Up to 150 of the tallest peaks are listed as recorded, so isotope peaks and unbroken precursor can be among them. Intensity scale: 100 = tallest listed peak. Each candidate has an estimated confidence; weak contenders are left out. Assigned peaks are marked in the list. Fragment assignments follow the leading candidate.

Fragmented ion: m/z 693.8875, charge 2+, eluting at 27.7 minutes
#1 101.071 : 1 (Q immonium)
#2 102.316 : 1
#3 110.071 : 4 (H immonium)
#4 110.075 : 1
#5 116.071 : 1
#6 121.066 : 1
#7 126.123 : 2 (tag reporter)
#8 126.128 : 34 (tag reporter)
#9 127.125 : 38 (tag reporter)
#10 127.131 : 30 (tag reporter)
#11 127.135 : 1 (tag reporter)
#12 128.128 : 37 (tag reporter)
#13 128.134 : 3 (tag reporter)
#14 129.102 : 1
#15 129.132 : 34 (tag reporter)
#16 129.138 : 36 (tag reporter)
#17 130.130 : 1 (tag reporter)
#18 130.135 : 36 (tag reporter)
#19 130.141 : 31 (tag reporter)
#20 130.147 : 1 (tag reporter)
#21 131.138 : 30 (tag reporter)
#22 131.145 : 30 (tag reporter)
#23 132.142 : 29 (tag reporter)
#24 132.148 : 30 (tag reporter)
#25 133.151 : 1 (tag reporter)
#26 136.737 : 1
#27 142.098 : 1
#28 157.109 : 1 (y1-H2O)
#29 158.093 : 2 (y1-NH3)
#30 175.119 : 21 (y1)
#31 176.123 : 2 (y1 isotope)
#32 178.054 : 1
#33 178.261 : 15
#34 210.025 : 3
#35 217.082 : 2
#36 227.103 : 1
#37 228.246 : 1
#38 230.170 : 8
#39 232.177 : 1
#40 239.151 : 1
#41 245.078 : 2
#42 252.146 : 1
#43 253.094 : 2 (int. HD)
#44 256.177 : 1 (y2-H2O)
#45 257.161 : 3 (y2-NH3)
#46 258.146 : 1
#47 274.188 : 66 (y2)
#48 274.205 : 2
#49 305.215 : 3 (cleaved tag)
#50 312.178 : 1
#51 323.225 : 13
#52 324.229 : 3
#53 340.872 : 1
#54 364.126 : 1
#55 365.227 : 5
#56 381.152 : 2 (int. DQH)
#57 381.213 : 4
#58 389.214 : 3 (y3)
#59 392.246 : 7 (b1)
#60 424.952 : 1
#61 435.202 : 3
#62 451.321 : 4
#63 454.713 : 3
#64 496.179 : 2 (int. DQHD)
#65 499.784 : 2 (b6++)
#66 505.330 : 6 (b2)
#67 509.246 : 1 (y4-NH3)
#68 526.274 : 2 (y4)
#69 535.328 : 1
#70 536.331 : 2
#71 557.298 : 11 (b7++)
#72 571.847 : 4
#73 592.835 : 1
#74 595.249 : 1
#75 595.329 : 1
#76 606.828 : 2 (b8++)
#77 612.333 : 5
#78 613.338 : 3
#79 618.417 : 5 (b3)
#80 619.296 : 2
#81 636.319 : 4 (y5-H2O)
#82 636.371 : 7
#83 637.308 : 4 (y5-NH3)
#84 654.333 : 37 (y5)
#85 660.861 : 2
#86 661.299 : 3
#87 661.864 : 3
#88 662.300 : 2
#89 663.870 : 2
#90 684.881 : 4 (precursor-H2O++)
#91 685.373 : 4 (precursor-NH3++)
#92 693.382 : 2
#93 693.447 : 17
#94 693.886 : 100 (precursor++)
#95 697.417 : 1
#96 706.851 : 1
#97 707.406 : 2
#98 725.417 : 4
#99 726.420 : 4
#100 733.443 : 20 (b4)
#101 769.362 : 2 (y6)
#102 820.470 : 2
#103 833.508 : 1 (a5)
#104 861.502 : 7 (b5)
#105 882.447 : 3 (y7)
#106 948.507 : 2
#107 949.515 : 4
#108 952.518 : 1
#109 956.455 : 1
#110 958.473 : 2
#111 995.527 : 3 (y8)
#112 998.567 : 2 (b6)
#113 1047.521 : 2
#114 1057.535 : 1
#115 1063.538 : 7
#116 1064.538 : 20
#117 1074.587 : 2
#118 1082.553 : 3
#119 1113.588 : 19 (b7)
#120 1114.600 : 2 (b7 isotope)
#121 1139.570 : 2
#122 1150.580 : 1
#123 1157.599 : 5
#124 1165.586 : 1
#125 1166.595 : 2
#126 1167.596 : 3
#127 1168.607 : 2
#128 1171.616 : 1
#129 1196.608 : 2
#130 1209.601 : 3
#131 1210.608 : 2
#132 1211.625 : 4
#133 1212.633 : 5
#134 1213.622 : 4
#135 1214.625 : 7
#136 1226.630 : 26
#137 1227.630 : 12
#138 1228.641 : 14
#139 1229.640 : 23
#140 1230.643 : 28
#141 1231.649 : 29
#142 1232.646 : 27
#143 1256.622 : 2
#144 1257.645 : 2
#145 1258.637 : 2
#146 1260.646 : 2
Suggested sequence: [TMTpro]-SILDQHDVR - very strong
Molecular formula: C53[13C]7H100N16[15N]2O19
Share of listed intensity explained: 65%
Cleavages seen: 8 of 8
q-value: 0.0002
Observed mass: 1385.760 Da
Order taken from the database: none

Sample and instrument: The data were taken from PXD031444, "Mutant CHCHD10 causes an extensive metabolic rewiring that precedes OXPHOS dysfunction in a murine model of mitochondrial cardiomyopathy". The biological material was derived from Mus musculus. Digest: trypsin. Instrument used: Orbitrap Fusion Lumos. Fragmentation used: HCD.